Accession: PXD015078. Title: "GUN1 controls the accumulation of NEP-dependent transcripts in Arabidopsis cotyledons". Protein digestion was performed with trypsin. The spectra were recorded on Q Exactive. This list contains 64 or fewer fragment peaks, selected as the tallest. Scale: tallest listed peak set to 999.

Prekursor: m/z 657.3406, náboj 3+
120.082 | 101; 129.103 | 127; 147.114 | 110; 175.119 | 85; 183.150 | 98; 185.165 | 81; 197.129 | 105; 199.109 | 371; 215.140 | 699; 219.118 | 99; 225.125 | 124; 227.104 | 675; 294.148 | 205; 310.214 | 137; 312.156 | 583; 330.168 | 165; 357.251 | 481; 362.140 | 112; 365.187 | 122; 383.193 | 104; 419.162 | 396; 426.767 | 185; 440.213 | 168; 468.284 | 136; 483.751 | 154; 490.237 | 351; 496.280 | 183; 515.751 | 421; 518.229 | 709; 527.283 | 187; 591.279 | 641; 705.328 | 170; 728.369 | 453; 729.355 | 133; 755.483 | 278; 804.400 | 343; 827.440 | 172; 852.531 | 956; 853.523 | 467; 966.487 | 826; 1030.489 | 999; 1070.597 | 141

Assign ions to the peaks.
y1-H2O (129.10) | y1 (147.11) | a2 (219.12) | y2 (294.15) | int VPL (310.21) | b3 (362.14) | y3 (365.19) | b4 (419.16) | int PEVN (440.21) | y9-CH4SO++ (483.75) | a5 (490.24) | y9++ (515.75) | b5 (518.23) | y5-CH4SO (527.28) | y5 (591.28) | y6 (705.33) | b7 (728.37) | y7 (804.40) | b8 (827.44) | y9 (1030.49)

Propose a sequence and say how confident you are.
{"M[Oxidation]VDGVPLVIPEVNPEAM[Oxidation]K": "almost certain, 99%"}

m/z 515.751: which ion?
m/z 515.751 corresponds to y9++, i.e. the last 9 residues (PEVNPEAMK), charge 2+.

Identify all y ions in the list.
y1, y2, y3, y5, y6, y7 and y9.

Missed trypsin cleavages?
None present.

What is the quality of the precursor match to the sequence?
The calculated m/z equals 657.3373; accordingly, the error equals +5.0 ppm.